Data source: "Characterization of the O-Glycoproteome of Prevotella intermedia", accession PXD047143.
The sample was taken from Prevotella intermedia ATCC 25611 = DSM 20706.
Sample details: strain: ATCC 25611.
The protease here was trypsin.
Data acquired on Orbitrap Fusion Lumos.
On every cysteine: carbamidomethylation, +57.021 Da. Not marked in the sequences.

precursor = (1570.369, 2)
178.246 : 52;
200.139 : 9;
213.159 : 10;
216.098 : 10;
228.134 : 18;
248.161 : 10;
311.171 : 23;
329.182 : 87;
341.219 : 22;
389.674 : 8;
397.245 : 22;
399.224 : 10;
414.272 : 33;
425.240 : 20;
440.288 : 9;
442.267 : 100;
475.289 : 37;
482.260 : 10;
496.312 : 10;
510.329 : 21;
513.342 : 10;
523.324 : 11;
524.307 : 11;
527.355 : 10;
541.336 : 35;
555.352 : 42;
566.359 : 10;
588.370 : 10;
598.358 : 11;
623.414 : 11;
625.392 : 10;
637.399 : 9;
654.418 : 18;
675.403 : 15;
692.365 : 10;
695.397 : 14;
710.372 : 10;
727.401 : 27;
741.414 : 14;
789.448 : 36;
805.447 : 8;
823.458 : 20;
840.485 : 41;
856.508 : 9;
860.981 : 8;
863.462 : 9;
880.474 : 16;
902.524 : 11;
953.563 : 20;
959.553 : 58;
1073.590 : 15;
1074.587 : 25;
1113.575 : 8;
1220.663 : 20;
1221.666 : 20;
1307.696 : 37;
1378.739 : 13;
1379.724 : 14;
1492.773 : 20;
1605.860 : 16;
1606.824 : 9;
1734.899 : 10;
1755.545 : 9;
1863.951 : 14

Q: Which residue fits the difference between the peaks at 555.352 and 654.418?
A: The residue mass of valine (V) is 99.068, which matches the gap of 99.066.

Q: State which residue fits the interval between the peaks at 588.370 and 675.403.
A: The separation is 87.033, consistent with serine (S) at residue mass 87.032.

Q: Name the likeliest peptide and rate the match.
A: ITNLIVGELPLLEELNASFNGLNSINLTK
Estimated confidence: 99%
Not ruled out: nothing close

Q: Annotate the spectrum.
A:
248.16: y2
475.29: y4
588.37: y5
675.40: y6
789.45: y7
902.52: y8
959.55: y9
1073.59: y10
1220.66: y11
1307.70: y12
1378.74: y13
1492.77: y14
1605.86: y15
1734.90: y16
1863.95: y17
329.18: b3
442.27: b4
555.35: b5
654.42: b6
840.49: b8
953.56: b9
311.17: b3-H2O
425.24: b4-NH3
637.40: b6-NH3
823.46: b8-NH3
414.27: a4
527.36: a5
200.14: internal-NL-CO
213.16: internal-IV
216.10: internal-TN
228.13: internal-NL
341.22: internal-NLI
399.22: internal-IVGE
440.29: internal-NLIV
695.40: internal-PLLEEL
1221.67: y11 13C

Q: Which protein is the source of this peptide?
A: Leucine rich repeat protein (PIOMA14_I_1926, A0A0T7AN74), residues 444 to 472; number of other genes with the same peptide: 10.

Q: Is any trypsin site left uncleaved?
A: The peptide contains none.

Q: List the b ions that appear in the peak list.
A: b3, b4, b5, b6, b8 and b9.

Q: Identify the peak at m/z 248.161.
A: At m/z 248.161 the ion is y2, which denotes the last 2 residues (TK), charge 1+.